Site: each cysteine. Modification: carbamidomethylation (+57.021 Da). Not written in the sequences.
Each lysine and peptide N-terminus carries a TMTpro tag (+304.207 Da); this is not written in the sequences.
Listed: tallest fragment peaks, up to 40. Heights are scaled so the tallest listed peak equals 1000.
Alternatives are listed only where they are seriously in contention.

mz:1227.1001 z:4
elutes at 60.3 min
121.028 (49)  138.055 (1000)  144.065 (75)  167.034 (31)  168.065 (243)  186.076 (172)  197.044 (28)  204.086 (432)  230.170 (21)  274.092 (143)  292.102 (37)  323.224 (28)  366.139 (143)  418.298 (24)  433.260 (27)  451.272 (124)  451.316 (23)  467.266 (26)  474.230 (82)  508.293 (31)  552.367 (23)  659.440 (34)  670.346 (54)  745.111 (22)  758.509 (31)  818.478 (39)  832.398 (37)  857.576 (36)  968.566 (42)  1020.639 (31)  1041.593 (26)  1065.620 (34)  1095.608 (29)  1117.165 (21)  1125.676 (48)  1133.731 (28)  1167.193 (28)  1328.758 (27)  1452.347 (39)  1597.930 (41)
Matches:
#1 LLQVVYLHSNNITK, glycosylated (about 2653 Da of glycan, composition uncertain), taking the precursor as the M+2 isotope peak | 90%
Precursor neutral mass: 4904.371 Da
Ions assigned: 138.055 HexNAc fragment oxonium | 204.086 HexNAc oxonium | 168.065 HexNAc-2H2O oxonium | 186.076 HexNAc-H2O oxonium | 366.139 HexHexNAc oxonium | 274.092 NeuAc-H2O oxonium | 144.065 HexNAc fragment oxonium | 1125.676 Y0++ | 818.478 Y1+++ | 292.102 NeuAc oxonium | 857.576 b5 | 659.440 b3 | 758.509 b4 | 1020.639 b6 | 1133.731 b7 | 1328.758 Y2++ | 418.298 b1 | 552.367 y2 | 451.316 y1

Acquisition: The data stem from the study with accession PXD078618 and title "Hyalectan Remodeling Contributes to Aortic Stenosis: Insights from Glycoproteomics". The specimen is from Homo sapiens. Glycoproteomic profiling of human aortic valve leaflets to study extracellular matrix and proteoglycan (hyalectan) remodeling in calcific aortic valve disease. Control valves from transplant donors were compared with noncalcified and calcified regions of diseased valves, multiplexed by TMTpro labelling with a pooled reference channel. Sample conditions: material: aortic valve leaflet; extract: guanidine HCl extract, glycopeptide enriched (HILIC-Z); multiplexed groups: control valve, noncalcified and calcified regions of diseased valve, pooled reference. Protease for the digest: trypsin. Instrument used: Orbitrap Ascend. Fragmentation used: HCD.